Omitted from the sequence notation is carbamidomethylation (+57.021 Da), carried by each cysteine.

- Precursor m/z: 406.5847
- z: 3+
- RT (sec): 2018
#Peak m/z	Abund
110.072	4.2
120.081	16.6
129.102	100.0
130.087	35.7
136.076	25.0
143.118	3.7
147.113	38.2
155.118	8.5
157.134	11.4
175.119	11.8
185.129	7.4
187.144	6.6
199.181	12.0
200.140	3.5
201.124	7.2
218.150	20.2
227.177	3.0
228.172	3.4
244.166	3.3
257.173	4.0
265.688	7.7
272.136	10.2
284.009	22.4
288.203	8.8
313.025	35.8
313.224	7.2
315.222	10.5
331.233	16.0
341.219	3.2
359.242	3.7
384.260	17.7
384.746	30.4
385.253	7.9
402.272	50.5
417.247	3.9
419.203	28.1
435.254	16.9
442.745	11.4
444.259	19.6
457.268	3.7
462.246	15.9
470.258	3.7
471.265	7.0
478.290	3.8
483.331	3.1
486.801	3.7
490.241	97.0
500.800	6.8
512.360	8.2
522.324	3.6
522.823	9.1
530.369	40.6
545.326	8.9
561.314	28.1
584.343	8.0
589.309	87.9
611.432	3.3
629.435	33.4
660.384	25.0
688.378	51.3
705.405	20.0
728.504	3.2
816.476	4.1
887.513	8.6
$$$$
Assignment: RDFAVVKALAK (99%)
PTMs: none
Elemental formula: C56H96N16O14
Calculated monoisotopic mass: 1216.7292 Da
Protein's organism: Homo sapiens
Neutral mass: 1216.732 Da
Matched peaks: [(147.11, "y1+"), (218.15, "y2+"), (331.23, "y3+"), (402.27, "y4+"), (530.37, "y5+"), (265.69, "y5++"), (629.44, "y6+"), (315.22, "y6++"), (728.50, "y7+"), (272.14, "b2+"), (419.20, "b3+"), (490.24, "b4+"), (589.31, "b5+"), (688.38, "b6+"), (816.48, "b7+"), (887.51, "b8+"), (444.26, "b8++"), (500.80, "b9++"), (129.10, "y1-H2O+"), (130.09, "y1-NH3+"), (200.14, "y2-H2O+"), (201.12, "y2-NH3+"), (313.22, "y3-H2O+"), (384.26, "y4-H2O+"), (257.17, "y5-NH3++"), (435.25, "b8-H2O++"), (462.25, "a4+"), (561.31, "a5+"), (660.38, "a6+"), (157.13, "AL-CO internal"), (185.13, "AL internal"), (228.17, "VK internal"), (417.25, "FAVV internal"), (120.08, "immonium F")]

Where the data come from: Organism(s): Homo sapiens. Proteins were digested with trypsin. Dissociation method: HCD.